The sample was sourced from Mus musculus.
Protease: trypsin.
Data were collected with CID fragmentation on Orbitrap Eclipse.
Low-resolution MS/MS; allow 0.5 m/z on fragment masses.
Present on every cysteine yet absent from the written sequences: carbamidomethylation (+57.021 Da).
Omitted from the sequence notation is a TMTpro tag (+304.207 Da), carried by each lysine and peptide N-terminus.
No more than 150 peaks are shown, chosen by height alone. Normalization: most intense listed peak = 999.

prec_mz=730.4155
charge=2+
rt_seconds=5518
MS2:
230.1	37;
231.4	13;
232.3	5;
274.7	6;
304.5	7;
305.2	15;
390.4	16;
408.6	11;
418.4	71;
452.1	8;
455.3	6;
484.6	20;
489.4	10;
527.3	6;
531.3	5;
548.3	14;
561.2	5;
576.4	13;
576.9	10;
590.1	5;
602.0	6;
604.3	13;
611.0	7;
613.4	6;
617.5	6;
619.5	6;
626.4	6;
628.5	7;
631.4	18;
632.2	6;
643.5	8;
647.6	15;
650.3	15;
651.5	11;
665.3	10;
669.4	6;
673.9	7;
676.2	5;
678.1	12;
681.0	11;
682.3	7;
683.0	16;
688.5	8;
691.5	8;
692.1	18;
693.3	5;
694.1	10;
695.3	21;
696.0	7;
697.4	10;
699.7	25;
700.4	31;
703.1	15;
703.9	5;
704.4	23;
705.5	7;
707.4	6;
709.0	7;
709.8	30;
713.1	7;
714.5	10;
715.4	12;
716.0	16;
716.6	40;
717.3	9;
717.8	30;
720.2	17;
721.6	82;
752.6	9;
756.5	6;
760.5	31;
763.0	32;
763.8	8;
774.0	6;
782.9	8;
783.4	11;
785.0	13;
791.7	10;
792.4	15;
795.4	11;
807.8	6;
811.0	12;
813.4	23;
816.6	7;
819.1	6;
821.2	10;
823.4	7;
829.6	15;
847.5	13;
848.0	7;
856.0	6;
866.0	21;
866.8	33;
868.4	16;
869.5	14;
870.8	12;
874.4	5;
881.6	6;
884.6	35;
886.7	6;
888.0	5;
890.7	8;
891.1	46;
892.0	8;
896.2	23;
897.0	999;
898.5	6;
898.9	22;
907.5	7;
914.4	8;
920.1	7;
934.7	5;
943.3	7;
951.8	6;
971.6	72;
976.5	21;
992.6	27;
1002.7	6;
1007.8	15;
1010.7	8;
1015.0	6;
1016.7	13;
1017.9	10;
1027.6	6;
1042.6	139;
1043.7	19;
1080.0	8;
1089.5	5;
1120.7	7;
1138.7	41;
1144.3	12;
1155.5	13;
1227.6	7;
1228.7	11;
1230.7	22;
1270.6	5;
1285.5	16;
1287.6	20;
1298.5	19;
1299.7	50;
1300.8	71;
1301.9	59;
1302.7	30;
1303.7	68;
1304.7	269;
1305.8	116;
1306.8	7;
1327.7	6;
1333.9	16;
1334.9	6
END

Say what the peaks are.
b1 (418.4) | y5 (700.4) | prec-H2O++ (721.6) | b5 (760.5) | y6 (813.4) | y7 (884.6) | y8 (971.6) | b7-H2O (992.6) | y9 (1042.6) | y9 M+1 (1043.7) | b8 (1138.7)

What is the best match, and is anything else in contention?
LASALSYQFR
Estimated probability: 99%

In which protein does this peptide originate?
N-acetylneuraminate lyase (Npl, Q9DCJ9), residues 239 to 248.